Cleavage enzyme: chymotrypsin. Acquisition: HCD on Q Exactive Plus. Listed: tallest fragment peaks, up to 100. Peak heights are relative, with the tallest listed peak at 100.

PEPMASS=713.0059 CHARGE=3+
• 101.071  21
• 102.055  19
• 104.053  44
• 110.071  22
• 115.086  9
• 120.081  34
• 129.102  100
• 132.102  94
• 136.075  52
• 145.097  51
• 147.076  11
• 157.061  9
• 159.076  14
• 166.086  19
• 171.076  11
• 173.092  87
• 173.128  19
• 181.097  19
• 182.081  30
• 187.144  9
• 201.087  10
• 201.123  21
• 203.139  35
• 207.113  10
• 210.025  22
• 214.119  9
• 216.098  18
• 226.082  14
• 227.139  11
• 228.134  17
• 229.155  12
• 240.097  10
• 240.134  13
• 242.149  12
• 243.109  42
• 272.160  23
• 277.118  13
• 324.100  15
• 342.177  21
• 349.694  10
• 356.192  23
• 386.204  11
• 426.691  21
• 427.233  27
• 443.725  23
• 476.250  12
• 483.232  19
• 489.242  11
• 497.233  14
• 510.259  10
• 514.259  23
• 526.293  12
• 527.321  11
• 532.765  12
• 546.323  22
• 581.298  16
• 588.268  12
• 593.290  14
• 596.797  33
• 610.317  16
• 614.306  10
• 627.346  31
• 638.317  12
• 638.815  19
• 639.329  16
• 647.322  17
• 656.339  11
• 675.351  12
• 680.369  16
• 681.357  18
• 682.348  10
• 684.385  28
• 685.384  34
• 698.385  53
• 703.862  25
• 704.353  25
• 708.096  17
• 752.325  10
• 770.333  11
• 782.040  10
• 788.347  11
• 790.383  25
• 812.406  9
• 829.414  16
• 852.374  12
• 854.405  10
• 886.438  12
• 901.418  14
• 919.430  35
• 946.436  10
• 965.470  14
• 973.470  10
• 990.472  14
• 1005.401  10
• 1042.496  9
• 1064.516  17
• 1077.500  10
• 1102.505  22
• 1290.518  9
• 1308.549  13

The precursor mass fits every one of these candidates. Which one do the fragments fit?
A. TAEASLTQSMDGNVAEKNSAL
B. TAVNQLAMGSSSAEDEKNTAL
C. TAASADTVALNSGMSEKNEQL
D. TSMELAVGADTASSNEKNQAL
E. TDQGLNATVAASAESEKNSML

The answer is B, TAVNQLAMGSSSAEDEKNTAL. b and y ions matched to peaks: 3 for A, 16 for B, 2 for C, 3 for D and 2 for E.

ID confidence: 0.99
Peaks accounted for: 101.071 = Q immonium | 102.055 = E immonium | 104.053 = M immonium | 132.102 = y1 | 145.097 = a2 | 173.092 = b2 | 203.139 = y2 | 272.160 = b3 | 342.177 = internal-VNQ | 356.192 = internal-NQL | 386.204 = b4 | 497.233 = b5-NH3 | 514.259 = b5 | 546.323 = y5 | 610.317 = b6-NH3 | 627.346 = b6 | 680.369 = b7-H2O | 681.357 = b7-NH3 | 698.385 = b7 | 790.383 = y7 | 812.406 = b8-NH3 | 829.414 = b8 | 886.438 = b9 | 901.418 = y8-H2O | 919.430 = y8 | 973.470 = b10 | 990.472 = y9 | 1042.496 = b11-H2O | 1077.500 = y10